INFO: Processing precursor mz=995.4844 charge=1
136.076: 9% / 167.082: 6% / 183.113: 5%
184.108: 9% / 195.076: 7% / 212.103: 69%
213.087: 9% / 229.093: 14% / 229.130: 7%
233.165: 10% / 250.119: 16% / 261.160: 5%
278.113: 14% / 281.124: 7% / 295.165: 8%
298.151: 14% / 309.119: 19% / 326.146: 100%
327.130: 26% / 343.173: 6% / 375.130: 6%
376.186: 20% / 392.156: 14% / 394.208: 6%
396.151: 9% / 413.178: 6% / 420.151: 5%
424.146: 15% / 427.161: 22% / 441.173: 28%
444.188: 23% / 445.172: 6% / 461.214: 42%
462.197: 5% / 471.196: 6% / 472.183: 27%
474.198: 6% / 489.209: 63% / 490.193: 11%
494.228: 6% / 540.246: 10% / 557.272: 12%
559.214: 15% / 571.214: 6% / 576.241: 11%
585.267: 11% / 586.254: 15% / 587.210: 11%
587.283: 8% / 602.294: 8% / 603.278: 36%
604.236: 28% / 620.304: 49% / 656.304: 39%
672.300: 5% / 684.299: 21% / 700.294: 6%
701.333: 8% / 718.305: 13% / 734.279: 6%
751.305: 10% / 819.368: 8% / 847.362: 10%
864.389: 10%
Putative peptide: IFDPNNYL
How sure: confident, 99%
Monoisotopic mass: 994.4760 Da | Matched intensity: 19% | Cleavages seen: 5 of 7
Assigned peaks: y2 (295.165), y5 (620.304), b2 (261.160), b3 (376.186), b5 (587.283), b7 (864.389), y5-NH3 (603.278), y6-NH3 (718.305), b6-NH3 (684.299), b7-NH3 (847.362), a2 (233.165), imm. Y (136.076)

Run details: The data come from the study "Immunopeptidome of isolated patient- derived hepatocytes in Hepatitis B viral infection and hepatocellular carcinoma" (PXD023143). Species sampled: Homo sapiens. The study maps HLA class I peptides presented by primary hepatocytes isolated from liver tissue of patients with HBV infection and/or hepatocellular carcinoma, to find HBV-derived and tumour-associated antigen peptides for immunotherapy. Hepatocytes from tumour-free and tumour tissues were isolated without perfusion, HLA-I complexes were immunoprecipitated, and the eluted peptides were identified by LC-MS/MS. Sample details: extract: HLA-I bound peptides (immunoprecipitation). Protease digestion: not performed. Spectra were recorded on Orbitrap Fusion Lumos using HCD fragmentation.